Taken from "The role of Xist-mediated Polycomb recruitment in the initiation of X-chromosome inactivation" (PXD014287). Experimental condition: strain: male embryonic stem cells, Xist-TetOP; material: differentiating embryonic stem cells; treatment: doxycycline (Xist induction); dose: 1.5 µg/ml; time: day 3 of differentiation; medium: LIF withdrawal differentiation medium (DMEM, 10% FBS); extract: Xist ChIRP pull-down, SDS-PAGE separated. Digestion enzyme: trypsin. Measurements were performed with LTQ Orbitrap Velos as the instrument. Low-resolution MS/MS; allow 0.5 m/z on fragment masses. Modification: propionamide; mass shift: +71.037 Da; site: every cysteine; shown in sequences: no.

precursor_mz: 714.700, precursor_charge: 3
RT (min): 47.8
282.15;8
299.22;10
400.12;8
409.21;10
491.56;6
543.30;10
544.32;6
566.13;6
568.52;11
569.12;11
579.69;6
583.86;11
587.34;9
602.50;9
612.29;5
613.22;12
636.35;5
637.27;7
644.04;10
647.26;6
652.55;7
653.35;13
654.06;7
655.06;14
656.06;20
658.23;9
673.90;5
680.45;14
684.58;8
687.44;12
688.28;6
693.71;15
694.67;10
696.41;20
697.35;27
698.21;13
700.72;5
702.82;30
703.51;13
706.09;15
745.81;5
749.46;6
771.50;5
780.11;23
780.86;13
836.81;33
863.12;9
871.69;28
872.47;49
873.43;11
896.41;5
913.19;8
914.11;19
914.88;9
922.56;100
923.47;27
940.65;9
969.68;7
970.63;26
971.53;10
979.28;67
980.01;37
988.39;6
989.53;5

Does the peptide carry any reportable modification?
No.

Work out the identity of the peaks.
687.44: y6
569.12: y10^2
612.29: y11^2 +S
656.06: y12^2 +S
780.11: y14^2 +FT
836.81: y15^2 +L
922.56: y17^2 +TA
979.28: y18^2 +L
653.35: y18^3
299.22: b3 +NAL
400.12: b4 +T
636.35: b12^2
282.15: b3-NH3
871.69: y8 or y16^2
688.28: y6 13C

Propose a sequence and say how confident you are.
NALTALFTSSHQPSPQDTVK
Confidence in the match: 99%

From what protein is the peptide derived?
CDKN1A interacting zinc finger protein 1 (Ciz1, Q8VEH2), residues 802 to 821.

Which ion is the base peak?
The ion observed at m/z 922.56 is y17^2. It represents the last 17 residues (TALFTSSHQPSPQDTVK), charge 2+.

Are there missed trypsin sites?
None were missed.

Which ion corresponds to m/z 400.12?
That peak, m/z 400.12, is b4: the first 4 residues (NALT), charge 1+.